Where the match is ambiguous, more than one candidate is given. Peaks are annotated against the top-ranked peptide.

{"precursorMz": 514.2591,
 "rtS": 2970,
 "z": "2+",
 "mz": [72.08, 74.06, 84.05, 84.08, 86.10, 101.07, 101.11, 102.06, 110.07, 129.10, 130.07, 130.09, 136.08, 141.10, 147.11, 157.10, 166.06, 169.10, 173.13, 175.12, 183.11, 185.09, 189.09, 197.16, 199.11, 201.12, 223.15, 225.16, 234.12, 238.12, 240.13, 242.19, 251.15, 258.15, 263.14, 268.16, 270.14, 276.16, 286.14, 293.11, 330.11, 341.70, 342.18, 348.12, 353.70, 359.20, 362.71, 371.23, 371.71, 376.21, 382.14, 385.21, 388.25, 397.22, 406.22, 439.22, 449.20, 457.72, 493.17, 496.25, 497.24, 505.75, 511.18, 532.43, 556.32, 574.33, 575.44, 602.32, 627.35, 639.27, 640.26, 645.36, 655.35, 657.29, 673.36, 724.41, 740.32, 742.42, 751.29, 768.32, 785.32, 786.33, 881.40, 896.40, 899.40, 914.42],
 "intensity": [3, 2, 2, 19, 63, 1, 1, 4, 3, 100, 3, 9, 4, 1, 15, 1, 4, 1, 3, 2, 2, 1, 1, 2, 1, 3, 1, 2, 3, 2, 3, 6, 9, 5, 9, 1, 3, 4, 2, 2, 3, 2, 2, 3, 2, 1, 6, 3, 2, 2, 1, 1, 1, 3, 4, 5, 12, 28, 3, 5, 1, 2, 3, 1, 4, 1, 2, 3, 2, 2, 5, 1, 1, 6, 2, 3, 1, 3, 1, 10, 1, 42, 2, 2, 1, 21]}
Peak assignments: 84.05 (imm E-H2O) | 84.08 (imm K-NH3) | 86.10 (imm L/I) | 101.11 (a1) | 102.06 (imm E) | 129.10 (y1-H2O) | 130.09 (y1-NH3) | 136.08 (imm Y) | 147.11 (y1) | 225.16 (b2-NH3) | 242.19 (b2) | 258.15 (y2-H2O) | 276.16 (y2) | 371.23 (b3) | 439.22 (y3) | 493.17 (internal EW(diox)Y-H2O) | 505.75 (p-NH3²⁺) | 511.18 (internal EW(diox)Y) | 639.27 (y4-H2O) | 640.26 (y4-NH3) | 657.29 (y4) | 768.32 (y5-H2O) | 786.33 (y5) | 881.40 (b6) | 899.40 (y6)
Top hit: KLEW(diox)YEK (prob. 90%)
Chemical formula: C48H70N10O15
Theoretical neutral mass: 1026.5022 Da
Precursor mass error: +1.4 ppm
Intensity explained: 62%
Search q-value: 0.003
Measured neutral mass: 1026.504 Da
Stretches of unproven order: none

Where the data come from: In terms of species, the sample is from Arabidopsis thaliana. Experimental condition: material: seedling nuclei; time: 10 days old; genotype: DEK3 T313A-GFP (phospho-null); treatment: GFP immunoprecipitation; extract: anti-GFP pull-down of cross-linked nuclear extract. The proteins were cleaved with trypsin. The peptide ions were fragmented by HCD; the mass spectrometer was Q Exactive.